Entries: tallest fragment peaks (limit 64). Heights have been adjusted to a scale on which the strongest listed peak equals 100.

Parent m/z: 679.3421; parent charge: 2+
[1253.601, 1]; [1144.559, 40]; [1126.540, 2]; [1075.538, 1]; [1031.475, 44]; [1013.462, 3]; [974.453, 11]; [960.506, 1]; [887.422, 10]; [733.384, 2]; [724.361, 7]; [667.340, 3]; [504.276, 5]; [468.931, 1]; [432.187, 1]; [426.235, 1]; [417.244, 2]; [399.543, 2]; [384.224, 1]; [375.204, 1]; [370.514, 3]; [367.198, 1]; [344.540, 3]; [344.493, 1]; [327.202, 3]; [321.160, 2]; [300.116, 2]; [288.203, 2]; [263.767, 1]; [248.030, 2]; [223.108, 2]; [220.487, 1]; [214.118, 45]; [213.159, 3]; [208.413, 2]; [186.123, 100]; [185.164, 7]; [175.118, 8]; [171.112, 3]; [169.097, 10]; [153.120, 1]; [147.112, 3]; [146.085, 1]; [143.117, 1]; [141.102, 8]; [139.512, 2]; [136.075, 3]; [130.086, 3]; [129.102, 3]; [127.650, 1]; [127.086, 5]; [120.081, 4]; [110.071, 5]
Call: NVLGSYGYSEIR
Reliability: 99%
Close rivals: n/a
Mods: none | Molecular formula: C60H92N16O20 | Calculated mass: 1356.6674 Da | Precursor error: +1.7 ppm | Measured neutral mass: 1356.670 Da | Residues whose order the peaks leave open: N1-V2
Assignments: a2 186.12 | b2 214.12 | y9 1031.48 | y10 1144.56 | y8 974.45 | y7 887.42 | y1 175.12 | y6 724.36 | int. VL-CO 185.16 | y4 504.28 | b3 327.20 | int. VL 213.16 | immonium Y 136.08 | int. LG 171.11 | y5 667.34 | y9-H2O 1013.46 | y10-H2O 1126.54 | y3 417.24 | y2 288.20 | b4 384.22 | b4-NH3 367.20 | int. LG-CO 143.12

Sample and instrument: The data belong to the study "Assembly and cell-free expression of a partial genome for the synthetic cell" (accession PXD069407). Experimental condition: material: cell-free expression reaction (PURE system); time: 16 h at 37 °C; extract: tryptic digest. The protein sample was treated with trypsin for digestion. Instrument for these spectra: Q Exactive.